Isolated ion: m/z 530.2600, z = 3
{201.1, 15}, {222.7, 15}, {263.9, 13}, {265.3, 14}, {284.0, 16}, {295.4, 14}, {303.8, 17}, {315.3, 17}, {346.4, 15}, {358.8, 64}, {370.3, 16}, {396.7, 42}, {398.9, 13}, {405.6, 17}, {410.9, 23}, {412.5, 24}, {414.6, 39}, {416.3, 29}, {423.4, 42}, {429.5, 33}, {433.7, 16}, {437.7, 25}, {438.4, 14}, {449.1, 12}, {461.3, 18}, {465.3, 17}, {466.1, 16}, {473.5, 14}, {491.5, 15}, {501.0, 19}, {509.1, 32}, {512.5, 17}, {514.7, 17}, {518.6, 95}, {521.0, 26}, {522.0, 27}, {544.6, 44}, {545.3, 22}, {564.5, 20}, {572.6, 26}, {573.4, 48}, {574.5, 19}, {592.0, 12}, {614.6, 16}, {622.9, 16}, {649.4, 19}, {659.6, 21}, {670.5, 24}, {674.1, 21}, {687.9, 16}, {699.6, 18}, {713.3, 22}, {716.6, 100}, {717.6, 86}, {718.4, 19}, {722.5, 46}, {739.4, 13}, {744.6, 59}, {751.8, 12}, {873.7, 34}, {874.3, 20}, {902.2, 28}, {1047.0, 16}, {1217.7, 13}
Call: STRVENGEGDDGKPK
Confidence: 0.99
Modified residues: none; Formula: C63H105N21O27; Calculated monoisotopic mass: 1587.7489 Da; Mass error: +5.8 ppm; Bond coverage: 10 of 14; Protein match: Ribonuclease E (rne, A0A8G2IWY5); Position in protein: 932-946; Taxon: Rhizobium leguminosarum; Observed mass: 1587.758 Da; Order not shown by the fragments: T2-R3, N6-G7, K13-K15
Assignments:
716.6: y7
358.8: y7++
744.6: b7
573.4: y11++ or b5
544.6: y5
423.4: y8++
873.7: b8
429.5: y4
509.1: y10++
670.5: b6-NH3
713.3: b14-H2O++
659.6: y6
699.6: y7-NH3
514.7: b10-H2O++
622.9: y12++
222.7: b4++
1217.7: b12
751.8: y14++

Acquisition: Experimental condition: material: root nodule bacteroids. Proteins were proteolysed with trypsin. Precursors were fragmented using CID; instrument: LTQ Orbitrap. Fragment masses are of low resolution, good to about 0.5 m/z.